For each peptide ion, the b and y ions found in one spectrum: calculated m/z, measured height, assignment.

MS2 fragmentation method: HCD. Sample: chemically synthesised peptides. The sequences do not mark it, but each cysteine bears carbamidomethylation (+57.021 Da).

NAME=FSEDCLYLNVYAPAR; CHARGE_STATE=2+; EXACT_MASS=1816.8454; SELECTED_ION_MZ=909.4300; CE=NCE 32
175.119  1200 [y1]
235.108  1200 [b2]
246.156  200 [y2]
343.209  4899 [y3]
364.150  300 [b3]
414.246  3501 [y4]
479.177  1100 [b4]
577.309  4599 [y5]
639.208  400 [b5]
676.378  2300 [y6]
752.292  400 [b6]
790.421  6098 [y7]
903.505  7201 [y8]
915.355  200 [b7]
1028.439  200 [b8]
1066.568  9999 [y9]
1179.652  3300 [y10]
1241.551  200 [b10]
1339.683  2199 [y11]
1454.710  1999 [y12]
1583.752  500 [y13]
1670.784  200 [y14]

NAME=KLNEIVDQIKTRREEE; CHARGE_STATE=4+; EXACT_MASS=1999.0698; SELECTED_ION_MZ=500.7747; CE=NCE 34
148.060  200 [y1]
242.186  400 [b2]
356.229  400 [b3]
396.883  200 [y9+++]
435.225  300 [y10+++]
468.248  1700 [y11+++]
474.249  1300 [y7++]
485.272  3000 [b4]
530.791  2099 [y8++]
594.820  3899 [y9++]
598.356  2400 [b5]
652.334  9999 [y10++]
697.424  300 [b6]
701.868  7001 [y11++]
758.410  1200 [y12++]
812.451  400 [b7]
822.931  300 [y13++]

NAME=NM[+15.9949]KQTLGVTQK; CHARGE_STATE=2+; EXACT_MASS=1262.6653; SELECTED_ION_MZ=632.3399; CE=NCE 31
147.113  5297 [y1]
262.086  6098 [b2]
275.171  1899 [y2]
376.219  6498 [y3]
390.181  1500 [b3]
501.801  5600 [y9++]
518.239  1700 [b4]
532.309  6498 [y5]
575.318  4099 [y10++]
645.393  4399 [y6]
746.441  7001 [y7]
874.499  7997 [y8]
888.461  2500 [b8]
1002.594  9999 [y9]

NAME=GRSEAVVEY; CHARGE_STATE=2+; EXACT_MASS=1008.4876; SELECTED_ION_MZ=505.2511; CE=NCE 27
182.081  5097 [y1]
300.659  400 [b6++]
301.162  100 [b3]
311.124  900 [y2]
350.193  500 [b7++]
410.192  400 [y3]
414.714  100 [b8++]
430.204  200 [b4]
501.242  900 [b5]
600.310  7299 [b6]
699.378  9999 [b7]
828.421  8598 [b8]